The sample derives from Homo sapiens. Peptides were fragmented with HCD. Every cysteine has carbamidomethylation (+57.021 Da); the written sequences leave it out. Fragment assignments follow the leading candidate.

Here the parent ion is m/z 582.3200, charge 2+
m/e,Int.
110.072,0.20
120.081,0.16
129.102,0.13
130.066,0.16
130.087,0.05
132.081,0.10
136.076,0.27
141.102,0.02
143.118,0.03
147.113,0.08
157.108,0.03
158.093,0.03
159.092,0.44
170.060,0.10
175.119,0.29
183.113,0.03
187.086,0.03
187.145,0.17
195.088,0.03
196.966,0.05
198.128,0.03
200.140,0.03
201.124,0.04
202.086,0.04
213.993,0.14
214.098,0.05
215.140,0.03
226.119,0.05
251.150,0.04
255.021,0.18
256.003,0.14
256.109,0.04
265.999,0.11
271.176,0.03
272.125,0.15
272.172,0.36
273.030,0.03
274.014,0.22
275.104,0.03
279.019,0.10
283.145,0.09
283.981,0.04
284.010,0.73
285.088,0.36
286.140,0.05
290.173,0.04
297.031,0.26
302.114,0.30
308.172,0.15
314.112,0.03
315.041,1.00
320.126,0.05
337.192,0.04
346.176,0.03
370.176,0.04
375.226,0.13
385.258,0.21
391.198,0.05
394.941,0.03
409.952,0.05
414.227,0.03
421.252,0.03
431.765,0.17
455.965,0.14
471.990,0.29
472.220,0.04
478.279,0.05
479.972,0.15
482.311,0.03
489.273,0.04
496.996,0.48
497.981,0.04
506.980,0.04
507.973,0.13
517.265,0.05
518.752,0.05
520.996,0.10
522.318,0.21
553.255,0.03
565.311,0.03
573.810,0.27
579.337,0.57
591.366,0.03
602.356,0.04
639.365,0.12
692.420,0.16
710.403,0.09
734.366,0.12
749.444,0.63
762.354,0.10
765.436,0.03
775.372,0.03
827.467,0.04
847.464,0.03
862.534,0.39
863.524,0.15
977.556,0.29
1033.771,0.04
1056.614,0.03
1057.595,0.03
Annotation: 175.119 is y1, 272.172 is y2, 385.258 is y3, 522.318 is y4, 579.337 is y5, 290.173 is y5^2, 692.420 is y6, 749.444 is y7, 375.226 is y7^2, 862.534 is y8, 431.765 is y8^2, 977.556 is y9, 302.114 is b2, 472.220 is b4, 157.108 is y1-H2O, 158.093 is y1-NH3, 573.810 is precursor-NH3^2, 286.140 is internal DLG, 308.172 is internal LGH, 110.072 is Imm-H, 159.092 is Imm-W
Best candidate: WDLGLGHLPR
Certainty: 99%
Chemical formula: C54H82N16O13
Calculated mass: 1162.6247 Da
Bond coverage: 9 of 9
Protein: RRP12-like protein (RRP12, Q5JTH9)
Precursor neutral mass: 1162.625 Da
Stretches of unproven order: none